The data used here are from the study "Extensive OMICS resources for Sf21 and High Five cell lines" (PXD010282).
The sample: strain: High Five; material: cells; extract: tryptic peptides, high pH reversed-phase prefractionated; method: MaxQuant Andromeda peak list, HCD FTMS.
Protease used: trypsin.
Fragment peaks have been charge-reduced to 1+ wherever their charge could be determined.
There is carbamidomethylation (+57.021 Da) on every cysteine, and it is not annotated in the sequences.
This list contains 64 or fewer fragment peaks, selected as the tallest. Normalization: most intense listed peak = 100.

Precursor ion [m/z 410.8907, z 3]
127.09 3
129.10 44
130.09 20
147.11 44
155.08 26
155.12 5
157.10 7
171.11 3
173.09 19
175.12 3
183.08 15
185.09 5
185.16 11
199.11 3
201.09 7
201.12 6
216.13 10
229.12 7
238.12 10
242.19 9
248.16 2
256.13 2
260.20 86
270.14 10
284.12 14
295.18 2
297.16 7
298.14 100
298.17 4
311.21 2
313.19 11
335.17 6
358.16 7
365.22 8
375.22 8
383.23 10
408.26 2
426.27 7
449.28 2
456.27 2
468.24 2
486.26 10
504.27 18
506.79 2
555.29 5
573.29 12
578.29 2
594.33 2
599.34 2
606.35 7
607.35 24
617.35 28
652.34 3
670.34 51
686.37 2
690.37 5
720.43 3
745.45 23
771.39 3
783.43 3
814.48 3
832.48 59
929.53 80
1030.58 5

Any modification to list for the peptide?
Negative.

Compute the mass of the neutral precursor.
With 1.00728 as the proton mass, (m/z − 1.00728) × 3 = 1229.650 Da.

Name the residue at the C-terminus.
K = lysine.

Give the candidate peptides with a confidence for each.
EATPSKLEDIK (0.99)

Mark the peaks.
[(129.10, "y1-18"), (130.09, "y1-17"), (147.11, "y1"), (157.10, "int. PS-28"), (171.11, "int. TP-28"), (173.09, "a2"), (183.08, "b2-18"), (185.09, "int. PS"), (199.11, "int. TP"), (201.09, "b2"), (201.12, "int. DI-28"), (216.13, "int. SK"), (229.12, "int. DI"), (242.19, "y2-18"), (260.20, "y2"), (270.14, "int. ATP"), (284.12, "b3-18"), (295.18, "int. PSK-18"), (313.19, "int. PSK"), (358.16, "int. LED"), (375.22, "y3"), (426.27, "int. PSKL"), (456.27, "y8-18^2"), (486.26, "y4-18"), (504.27, "y4"), (599.34, "y5-18"), (617.35, "y5"), (670.34, "int. PSKLED"), (745.45, "y6"), (832.48, "y7"), (929.53, "y8"), (1030.58, "y9")]

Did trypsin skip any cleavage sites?
1, C-terminal to K6.

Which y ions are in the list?
y1, y2, y3, y4, y5, y6, y7, y8 and y9.

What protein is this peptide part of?
Nucleosome-remodeling factor subunit NURF301 isoform X1 (LOC118267336, A0A9R0D1U6, Spodoptera frugiperda), residues 2039 to 2049 (other genes whose proteins hold it: 2).